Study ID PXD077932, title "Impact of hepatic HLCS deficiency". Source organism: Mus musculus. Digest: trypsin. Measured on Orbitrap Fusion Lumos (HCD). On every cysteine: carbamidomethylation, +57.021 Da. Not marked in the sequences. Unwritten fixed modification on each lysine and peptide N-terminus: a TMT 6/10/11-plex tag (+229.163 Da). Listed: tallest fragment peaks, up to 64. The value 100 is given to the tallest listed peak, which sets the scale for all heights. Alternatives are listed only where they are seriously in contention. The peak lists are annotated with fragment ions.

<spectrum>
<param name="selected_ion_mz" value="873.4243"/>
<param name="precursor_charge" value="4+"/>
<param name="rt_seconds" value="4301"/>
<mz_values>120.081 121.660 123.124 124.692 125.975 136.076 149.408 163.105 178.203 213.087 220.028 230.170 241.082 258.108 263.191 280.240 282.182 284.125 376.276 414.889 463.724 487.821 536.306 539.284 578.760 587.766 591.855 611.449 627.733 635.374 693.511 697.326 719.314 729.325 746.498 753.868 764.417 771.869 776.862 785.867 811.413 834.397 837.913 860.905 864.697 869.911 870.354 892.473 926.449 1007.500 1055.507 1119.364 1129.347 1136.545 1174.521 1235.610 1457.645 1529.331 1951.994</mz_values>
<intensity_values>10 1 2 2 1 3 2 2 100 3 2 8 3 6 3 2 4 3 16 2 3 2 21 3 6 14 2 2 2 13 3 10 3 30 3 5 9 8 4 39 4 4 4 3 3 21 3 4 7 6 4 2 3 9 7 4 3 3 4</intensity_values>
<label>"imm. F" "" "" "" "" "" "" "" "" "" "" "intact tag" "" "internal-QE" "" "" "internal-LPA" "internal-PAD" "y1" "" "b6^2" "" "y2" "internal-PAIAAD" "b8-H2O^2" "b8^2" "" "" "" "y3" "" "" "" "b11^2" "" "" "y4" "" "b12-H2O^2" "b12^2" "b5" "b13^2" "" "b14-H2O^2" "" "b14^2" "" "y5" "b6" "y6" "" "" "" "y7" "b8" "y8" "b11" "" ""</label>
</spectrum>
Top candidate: SEVEHDTM(ox)PADLPAIAADFVEDQEVCK
P(correct): 99%
Could also be: n/a
Chemical formula: C144[13C]8H238N34[15N]2O53S2; Mass error: -0.1 ppm; Matched intensity: 58%; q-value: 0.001; Protein match: Albumin (Alb, P07724); Specificity: one end was not made by the enzyme; Order not fixed by the main ion series: S1-H5, T7-M8, P9-D11, I15-F19